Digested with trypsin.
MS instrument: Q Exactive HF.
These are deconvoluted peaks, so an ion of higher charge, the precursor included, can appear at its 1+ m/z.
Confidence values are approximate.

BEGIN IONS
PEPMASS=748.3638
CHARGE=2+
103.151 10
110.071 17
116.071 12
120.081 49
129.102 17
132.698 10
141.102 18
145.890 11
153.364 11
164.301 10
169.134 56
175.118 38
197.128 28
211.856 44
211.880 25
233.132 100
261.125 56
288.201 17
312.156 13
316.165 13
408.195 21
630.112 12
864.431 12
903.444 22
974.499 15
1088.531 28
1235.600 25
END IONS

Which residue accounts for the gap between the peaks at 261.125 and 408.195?
A difference of 147.070 is observed; it matches phenylalanine (F), residue mass 147.068.

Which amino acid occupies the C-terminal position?
That is arginine (R).

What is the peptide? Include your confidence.
1) M[+15.9949]LFNATQQEELR (firm)

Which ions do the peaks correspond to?
175.118 = y1; 288.201 = y2; 903.444 = y7; 974.499 = y8; 1088.531 = y9; 1235.600 = y10; 261.125 = b2; 408.195 = b3; 197.128 = b2-CH4SO; 233.132 = a2; 120.081 = imm F

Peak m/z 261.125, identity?
m/z 261.125, ion b2, the first 2 residues (ML), charge 1+.

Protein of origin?
Ribonuclease E (cafA2, Q0K8K8), residues 4 to 15.

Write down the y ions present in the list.
y1, y2, y7, y8, y9 and y10.